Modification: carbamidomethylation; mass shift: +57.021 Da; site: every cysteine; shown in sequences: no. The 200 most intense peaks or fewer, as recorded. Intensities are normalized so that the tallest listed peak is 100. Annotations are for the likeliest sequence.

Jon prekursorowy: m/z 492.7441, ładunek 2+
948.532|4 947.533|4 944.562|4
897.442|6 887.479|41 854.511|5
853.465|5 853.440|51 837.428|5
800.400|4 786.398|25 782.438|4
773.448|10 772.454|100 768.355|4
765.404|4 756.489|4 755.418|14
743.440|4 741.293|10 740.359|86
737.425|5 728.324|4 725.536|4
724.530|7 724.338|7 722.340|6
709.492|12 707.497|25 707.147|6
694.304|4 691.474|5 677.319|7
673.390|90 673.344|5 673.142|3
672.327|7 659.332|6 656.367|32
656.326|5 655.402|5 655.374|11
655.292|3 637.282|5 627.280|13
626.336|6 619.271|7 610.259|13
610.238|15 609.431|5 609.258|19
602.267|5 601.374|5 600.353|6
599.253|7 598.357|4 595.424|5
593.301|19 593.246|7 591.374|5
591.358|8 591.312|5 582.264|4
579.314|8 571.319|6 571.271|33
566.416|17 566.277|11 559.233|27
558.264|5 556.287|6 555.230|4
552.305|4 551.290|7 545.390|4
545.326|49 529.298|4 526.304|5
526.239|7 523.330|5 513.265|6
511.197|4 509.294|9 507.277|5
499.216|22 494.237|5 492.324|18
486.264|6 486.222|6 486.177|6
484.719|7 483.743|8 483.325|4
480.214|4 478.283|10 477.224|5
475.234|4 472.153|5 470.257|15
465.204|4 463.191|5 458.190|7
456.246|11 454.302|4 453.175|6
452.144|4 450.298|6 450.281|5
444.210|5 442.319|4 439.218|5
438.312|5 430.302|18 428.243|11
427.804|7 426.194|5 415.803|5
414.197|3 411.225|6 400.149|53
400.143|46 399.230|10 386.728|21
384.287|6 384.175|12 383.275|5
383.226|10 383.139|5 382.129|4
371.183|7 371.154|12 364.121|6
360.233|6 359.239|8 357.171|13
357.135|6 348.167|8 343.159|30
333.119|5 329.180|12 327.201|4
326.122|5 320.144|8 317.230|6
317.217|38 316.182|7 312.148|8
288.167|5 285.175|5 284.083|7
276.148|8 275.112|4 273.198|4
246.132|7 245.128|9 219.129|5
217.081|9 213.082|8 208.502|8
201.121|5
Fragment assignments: 245.128 b2, 382.129 y3-H2O, 400.143 y3, 483.743 parent-H2O++, 499.216 y4, 609.258 y5-H2O, 610.238 y5-NH3, 610.259 y5-H2O isotope, 627.280 y5, 722.340 y6-H2O, 740.359 y6, 837.428 b7, 853.440 y7
Candidate peptides:
- MLLQVHDE (near certain)
Molecular formula: C42H69N11O14S
Monoisotopic mass: 983.4746 Da
Precursor error: -1.0 ppm
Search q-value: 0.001
From protein: DNA polymerase I (polA, A0A0H3CCK5)
Location: 907-914
Taxon: Caulobacter vibrioides

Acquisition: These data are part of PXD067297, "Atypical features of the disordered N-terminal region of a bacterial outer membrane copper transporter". Species sampled: Caulobacter vibrioides NA1000. Conditions of this sample: strain: NA1000; medium: PYE. Proteolysis was carried out with trypsin. What were the spectra measured on? timsTOF Pro.